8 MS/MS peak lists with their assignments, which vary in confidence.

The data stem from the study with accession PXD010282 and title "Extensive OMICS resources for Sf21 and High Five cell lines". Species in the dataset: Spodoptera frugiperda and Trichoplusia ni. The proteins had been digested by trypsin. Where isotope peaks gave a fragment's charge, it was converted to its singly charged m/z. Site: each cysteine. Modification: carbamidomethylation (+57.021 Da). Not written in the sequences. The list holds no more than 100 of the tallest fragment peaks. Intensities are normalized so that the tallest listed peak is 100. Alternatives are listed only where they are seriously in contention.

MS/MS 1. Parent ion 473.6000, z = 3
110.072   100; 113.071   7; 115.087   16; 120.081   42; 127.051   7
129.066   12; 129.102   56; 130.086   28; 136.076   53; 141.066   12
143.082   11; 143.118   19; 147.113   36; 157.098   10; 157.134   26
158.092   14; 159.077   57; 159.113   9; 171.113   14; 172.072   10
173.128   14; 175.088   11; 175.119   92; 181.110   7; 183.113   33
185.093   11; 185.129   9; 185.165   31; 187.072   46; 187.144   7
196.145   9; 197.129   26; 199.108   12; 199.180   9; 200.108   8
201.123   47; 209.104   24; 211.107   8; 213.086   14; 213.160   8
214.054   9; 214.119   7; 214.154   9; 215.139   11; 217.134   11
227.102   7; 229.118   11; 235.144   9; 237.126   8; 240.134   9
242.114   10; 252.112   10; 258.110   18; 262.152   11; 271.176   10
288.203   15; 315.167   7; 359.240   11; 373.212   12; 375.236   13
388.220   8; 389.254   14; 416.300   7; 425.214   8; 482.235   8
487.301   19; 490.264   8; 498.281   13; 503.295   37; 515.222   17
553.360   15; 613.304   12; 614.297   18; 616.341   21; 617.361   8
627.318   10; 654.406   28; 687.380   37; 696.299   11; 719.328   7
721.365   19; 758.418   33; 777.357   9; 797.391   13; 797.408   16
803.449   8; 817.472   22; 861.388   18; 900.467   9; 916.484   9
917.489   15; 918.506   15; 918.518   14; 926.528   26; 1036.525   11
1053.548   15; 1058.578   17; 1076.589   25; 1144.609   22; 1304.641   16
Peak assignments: none
Top hit: unassigned
Measured neutral mass: 1417.778 Da

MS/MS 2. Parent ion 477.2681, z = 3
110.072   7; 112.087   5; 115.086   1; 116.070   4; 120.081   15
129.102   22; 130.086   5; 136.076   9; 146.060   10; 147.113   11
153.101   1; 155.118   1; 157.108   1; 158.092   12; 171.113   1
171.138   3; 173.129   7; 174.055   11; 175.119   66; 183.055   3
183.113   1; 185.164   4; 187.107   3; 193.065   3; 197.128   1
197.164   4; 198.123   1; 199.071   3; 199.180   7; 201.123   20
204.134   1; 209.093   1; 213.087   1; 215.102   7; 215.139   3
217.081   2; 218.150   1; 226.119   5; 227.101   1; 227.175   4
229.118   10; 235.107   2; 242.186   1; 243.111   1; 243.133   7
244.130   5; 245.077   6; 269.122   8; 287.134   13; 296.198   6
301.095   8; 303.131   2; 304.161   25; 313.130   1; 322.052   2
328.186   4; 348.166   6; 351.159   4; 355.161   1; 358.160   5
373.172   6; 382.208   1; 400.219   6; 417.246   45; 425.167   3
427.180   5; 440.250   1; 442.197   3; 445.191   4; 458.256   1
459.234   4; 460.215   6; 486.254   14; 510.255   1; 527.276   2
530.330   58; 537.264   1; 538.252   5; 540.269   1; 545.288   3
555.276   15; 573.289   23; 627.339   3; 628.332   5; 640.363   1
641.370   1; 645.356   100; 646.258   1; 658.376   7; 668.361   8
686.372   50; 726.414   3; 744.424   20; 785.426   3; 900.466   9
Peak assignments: none
Top hit: unknown
Measured neutral mass: 1428.782 Da

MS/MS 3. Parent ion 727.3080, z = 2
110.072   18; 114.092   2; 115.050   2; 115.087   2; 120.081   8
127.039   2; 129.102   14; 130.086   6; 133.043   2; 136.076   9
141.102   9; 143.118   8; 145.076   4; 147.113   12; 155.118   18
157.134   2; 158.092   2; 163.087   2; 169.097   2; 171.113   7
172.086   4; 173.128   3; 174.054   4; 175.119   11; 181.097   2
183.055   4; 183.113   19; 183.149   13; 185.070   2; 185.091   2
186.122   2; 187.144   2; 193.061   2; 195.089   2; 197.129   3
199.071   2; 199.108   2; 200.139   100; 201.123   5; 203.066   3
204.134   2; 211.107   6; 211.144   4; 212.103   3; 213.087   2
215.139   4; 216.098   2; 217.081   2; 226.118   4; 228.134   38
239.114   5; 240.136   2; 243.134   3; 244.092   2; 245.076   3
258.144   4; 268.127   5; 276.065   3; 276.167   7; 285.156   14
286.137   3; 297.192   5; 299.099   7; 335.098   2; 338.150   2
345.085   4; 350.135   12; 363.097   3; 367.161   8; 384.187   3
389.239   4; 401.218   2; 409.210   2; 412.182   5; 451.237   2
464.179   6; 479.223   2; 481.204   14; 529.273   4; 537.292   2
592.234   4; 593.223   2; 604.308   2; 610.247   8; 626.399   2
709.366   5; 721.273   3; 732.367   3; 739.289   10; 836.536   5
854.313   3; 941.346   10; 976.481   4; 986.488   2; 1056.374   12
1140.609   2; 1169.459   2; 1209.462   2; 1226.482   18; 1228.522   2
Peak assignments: none
Top hit: unassigned
Measured neutral mass: 1452.601 Da

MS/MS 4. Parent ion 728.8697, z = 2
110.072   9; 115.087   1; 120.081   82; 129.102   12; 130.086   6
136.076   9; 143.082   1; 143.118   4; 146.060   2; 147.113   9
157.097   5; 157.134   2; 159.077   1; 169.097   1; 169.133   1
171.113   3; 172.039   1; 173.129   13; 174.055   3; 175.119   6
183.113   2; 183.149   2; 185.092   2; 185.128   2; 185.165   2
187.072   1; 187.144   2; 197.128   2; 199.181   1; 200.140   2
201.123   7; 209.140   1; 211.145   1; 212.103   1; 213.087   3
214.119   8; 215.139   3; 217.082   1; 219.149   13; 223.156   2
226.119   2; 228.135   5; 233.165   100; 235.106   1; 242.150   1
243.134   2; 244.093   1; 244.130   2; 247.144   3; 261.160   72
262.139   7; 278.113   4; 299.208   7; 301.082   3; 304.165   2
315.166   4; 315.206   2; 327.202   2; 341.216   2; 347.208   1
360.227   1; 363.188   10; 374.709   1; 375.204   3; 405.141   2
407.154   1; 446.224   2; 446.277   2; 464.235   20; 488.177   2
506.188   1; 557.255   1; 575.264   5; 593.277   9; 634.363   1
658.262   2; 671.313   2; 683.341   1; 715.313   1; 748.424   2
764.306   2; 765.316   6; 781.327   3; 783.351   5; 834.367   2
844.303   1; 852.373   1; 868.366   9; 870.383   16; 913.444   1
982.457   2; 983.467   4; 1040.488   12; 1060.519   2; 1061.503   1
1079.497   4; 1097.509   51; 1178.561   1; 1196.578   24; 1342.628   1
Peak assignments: none
Top hit: unknown
Measured neutral mass: 1455.725 Da

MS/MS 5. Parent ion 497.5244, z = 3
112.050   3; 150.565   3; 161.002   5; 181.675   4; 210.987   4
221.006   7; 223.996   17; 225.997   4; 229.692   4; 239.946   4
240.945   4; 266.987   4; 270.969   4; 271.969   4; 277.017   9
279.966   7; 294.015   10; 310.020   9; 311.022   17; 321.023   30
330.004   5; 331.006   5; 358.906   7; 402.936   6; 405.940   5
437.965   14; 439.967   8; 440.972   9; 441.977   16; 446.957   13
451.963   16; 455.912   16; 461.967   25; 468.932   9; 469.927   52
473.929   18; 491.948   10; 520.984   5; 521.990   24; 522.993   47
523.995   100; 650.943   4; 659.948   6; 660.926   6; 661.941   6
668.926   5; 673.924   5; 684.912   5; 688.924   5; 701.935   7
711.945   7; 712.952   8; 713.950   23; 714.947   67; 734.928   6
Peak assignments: none
Top hit: not identified
Measured neutral mass: 1489.551 Da

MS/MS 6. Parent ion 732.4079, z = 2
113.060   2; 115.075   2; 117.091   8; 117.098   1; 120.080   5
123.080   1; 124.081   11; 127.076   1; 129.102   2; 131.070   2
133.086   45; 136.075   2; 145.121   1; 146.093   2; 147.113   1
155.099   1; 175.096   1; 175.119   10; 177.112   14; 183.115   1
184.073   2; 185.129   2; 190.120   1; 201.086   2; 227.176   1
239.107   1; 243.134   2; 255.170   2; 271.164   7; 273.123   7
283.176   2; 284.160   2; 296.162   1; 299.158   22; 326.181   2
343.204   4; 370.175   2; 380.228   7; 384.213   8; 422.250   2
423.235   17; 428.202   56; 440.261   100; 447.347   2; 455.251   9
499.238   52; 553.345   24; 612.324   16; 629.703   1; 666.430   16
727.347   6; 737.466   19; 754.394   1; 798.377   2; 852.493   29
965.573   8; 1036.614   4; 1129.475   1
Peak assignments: none
Top hit: unknown
Measured neutral mass: 1462.801 Da

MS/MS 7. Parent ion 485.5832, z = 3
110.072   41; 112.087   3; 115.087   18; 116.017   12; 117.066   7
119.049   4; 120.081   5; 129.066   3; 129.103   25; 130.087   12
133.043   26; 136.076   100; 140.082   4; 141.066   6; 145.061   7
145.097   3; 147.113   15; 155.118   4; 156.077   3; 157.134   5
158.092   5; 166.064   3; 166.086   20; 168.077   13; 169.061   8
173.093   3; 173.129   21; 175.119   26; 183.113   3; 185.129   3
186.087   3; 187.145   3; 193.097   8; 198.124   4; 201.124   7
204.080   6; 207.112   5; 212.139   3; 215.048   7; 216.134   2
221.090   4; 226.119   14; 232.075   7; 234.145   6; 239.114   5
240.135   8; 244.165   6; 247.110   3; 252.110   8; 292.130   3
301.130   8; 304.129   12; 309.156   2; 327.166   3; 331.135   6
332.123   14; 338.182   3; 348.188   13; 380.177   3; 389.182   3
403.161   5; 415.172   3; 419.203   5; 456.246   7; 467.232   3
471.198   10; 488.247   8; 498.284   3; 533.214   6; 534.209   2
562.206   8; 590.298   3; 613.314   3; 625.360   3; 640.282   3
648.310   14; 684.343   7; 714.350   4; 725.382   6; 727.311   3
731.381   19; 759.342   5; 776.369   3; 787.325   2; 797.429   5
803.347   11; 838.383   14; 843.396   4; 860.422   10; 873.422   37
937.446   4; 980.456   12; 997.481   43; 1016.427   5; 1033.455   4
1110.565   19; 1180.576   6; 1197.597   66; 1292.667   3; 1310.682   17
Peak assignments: 175.119 is y1 +R, 488.247 is y4 +PSE, 731.381 is y6 +SR, 860.422 is y7 +E, 997.481 is y8 +H, 1110.565 is y9 +L, 1197.597 is y10 +S, 1310.682 is y11 +L, 145.061 is b2 +GS, 158.092 is y1-17, 714.350 is y6-17, 843.396 is y7-17, 980.456 is y8-17, 1180.576 is y10-17, 590.298 is y10-18^2+, 1292.667 is y11-18, 240.135 is b3-18, 327.166 is b4-18, 117.066 is a2, 338.182 is int SLH, 110.072 is immonium H, 112.087 is immonium R-17
Top hit: GSLSLHESRPSER - confident
PTMs: none; Elemental formula: C59H99N21O22; Precursor mass error: +0.3 ppm; Protein: WD repeat-containing protein 44 (LOC118269783, A0A2H1WG24); Protein's organism: Spodoptera frugiperda; Measured neutral mass: 1453.728 Da; Order taken from the database: G1-S2, S8-R9, P10-E12

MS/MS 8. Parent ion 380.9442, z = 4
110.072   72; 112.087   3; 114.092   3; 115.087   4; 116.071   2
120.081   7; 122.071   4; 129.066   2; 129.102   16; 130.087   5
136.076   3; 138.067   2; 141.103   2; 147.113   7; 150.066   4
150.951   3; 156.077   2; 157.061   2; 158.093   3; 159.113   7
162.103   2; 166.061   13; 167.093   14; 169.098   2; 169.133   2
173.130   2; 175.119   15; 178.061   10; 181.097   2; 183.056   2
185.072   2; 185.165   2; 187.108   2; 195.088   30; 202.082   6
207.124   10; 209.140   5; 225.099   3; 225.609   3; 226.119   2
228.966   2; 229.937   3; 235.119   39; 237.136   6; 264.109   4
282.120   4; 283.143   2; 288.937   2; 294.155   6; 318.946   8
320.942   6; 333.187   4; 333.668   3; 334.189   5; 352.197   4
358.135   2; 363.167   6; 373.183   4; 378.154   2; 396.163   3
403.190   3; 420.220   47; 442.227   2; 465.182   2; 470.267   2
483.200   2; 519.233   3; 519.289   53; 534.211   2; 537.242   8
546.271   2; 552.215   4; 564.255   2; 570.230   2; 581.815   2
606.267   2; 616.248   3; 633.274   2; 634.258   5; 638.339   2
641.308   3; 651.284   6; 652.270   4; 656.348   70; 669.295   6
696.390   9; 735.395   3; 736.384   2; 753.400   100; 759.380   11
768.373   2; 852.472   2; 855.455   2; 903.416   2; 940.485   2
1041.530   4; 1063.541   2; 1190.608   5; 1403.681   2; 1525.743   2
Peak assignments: 175.119 is y1 +R, 333.187 is y3 +GT, 420.220 is y4 +S, 519.289 is y5 +V, 656.348 is y6 +H, 753.400 is y7 +P, 852.472 is y8 +V, 294.155 is b3 +VGH, 669.295 is b7, 158.093 is y1-17, 403.190 is y4-17, 638.339 is y6-18, 735.395 is y7-18, 1403.681 is y14-18, 564.255 is b6-18, 651.284 is b7-18, 652.270 is b7-17, 129.102 is a2, 159.113 is int SV-28, 167.093 is int GH-28, 169.098 is int SV-18, 187.108 is int SV, 195.088 is int GH, 202.082 is int SN, 207.124 is int PH-28, 209.140 is int HV-28, 225.099 is int HS, 235.119 is int PH, 237.136 is int HV, 264.109 is int GHS-18, 282.120 is int GHS, 334.189 is int VPH, 396.163 is int GHSN, 110.072 is immonium H, 112.087 is immonium R-17
Top hit: VGHSNSSVPHVSGTR - confident
PTMs: none; Elemental formula: C62H101N23O22; Precursor mass error: -1.0 ppm; Measured neutral mass: 1519.748 Da; Order taken from the database: V1-H3, S4-S7, G13-T14